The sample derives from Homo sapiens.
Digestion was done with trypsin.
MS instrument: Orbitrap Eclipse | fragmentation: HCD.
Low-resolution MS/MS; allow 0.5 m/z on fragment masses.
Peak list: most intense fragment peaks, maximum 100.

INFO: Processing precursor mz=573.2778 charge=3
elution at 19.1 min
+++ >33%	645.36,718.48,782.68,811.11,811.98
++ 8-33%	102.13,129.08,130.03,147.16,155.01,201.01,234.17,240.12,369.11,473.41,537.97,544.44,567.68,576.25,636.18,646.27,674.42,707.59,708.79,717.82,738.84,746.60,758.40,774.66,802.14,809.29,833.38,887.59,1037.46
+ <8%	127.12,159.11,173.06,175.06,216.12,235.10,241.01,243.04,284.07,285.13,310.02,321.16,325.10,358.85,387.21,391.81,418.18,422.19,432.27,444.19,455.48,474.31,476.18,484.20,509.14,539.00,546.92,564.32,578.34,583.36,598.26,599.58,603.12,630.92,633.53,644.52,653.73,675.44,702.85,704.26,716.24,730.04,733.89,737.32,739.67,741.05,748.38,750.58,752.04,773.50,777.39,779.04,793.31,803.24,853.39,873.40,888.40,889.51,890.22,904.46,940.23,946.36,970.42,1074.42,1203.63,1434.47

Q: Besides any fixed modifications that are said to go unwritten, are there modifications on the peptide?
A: The answer is no.

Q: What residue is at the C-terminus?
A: K (lysine).

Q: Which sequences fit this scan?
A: PGESSGEGLRPQMASSK
Probability: 99%

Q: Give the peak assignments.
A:
a2 127.12
y1-H2O 129.08
y1 147.16
b2 155.01
y2-H2O 216.12
y2 234.17
b3 284.07
y3 321.16
y10(2+) 537.97
parent-H2O(3+) 567.68
b12(2+) 598.26
y12(2+) 630.92
y13(2+) 674.42
y14-H2O(2+) 708.79
y14(2+) 717.82
y7 748.38
y15(2+) 782.68
y16-H2O(2+) 802.14
y16(2+) 811.11
y8 904.46
b10 970.42
y11 1203.63

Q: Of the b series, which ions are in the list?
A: b2, b3, b10 and b12.

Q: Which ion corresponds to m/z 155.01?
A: The peak at m/z 155.01 is assigned to b2, which represents the first 2 residues (PG), charge 1+.

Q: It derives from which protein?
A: Mediator of RNA polymerase II transcription subunit 1 (MED1, Q15648), residues 1413 to 1429.